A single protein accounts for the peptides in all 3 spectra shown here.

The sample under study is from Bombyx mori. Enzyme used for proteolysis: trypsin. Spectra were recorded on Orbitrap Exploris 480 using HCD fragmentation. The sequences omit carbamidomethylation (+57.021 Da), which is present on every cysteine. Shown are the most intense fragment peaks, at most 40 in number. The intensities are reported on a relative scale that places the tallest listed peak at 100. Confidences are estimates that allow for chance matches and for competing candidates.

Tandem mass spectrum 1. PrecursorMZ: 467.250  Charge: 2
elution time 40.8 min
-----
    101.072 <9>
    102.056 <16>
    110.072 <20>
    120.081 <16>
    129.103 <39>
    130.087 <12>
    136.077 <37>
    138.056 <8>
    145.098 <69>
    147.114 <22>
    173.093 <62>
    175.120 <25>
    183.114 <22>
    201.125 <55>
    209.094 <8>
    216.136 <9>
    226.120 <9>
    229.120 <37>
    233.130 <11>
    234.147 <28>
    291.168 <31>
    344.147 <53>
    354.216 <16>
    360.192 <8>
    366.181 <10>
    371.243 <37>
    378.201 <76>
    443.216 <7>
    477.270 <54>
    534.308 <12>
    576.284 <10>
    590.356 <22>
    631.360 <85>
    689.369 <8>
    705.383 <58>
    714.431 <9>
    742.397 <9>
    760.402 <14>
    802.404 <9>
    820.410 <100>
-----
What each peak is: 129.103 is y1-H2O | 130.087 is y1-NH3 | 147.114 is y1 | 201.125 is a2 | 216.136 is y2-H2O | 229.120 is b2 | 234.147 is y2 | 291.168 is y3 | 344.147 is b3 | 360.192 is y4-H2O | 378.201 is y4 | 443.216 is internal DDIV | 477.270 is y5 | 590.356 is y6 | 705.383 is y7 | 802.404 is y8-H2O | 820.410 is y8
Sequence: IDDIVSGSK - secure, 99%

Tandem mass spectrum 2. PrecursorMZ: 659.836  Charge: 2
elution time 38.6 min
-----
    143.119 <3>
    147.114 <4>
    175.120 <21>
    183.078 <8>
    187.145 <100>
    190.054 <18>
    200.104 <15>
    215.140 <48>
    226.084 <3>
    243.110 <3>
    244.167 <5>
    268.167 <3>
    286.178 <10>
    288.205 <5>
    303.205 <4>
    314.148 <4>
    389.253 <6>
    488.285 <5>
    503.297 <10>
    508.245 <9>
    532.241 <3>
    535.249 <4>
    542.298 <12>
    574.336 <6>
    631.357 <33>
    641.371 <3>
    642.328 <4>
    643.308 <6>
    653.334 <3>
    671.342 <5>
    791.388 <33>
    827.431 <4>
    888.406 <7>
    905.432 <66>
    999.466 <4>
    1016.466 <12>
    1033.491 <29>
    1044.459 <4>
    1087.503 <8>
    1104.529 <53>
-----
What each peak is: 175.120 is y1 | 187.145 is a2 | 200.104 is internal AQ | 215.140 is b2 | 243.110 is internal QN | 268.167 is b3-H2O | 286.178 is b3 | 288.205 is y2 | 314.148 is internal AQN | 389.253 is y3 | 503.297 is y4 | 508.245 is y9-H2O++ | 574.336 is y5 | 631.357 is y6 | 791.388 is y7 | 888.406 is y8-NH3 | 905.432 is y8 | 1016.466 is y9-NH3 | 1033.491 is y9 | 1087.503 is y10-NH3 | 1104.529 is y10
Sequence: TLAQNCGANTIR - secure, 99%

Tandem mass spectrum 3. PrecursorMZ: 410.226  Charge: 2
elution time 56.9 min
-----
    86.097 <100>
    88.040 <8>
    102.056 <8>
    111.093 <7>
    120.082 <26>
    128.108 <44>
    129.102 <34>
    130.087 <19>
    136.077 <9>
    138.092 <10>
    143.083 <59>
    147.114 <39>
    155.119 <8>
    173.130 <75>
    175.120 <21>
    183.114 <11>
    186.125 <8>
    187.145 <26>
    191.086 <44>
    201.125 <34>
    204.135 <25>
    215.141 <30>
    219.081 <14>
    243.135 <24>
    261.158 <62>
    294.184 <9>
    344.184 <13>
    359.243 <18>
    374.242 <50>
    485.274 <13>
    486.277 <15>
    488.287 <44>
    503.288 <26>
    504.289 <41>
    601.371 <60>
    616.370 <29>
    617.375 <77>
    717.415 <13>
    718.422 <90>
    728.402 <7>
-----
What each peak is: 86.097 is immonium L/I | 102.056 is immonium E | 175.120 is y1 | 191.086 is a2 | 219.081 is b2 | 359.243 is y3 | 488.287 is y4 | 601.371 is y5
Sequence: SMIEIAR - secure, 98%

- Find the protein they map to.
  T-complex protein 1 subunit gamma (101744569, A0A8R1WM51).

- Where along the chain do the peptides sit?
  SMIEIAR (79-85), TLAQNCGANTIR (446-457), IDDIVSGSK (514-522).

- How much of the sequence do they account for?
  That is 28 of 540 residues, so 5%.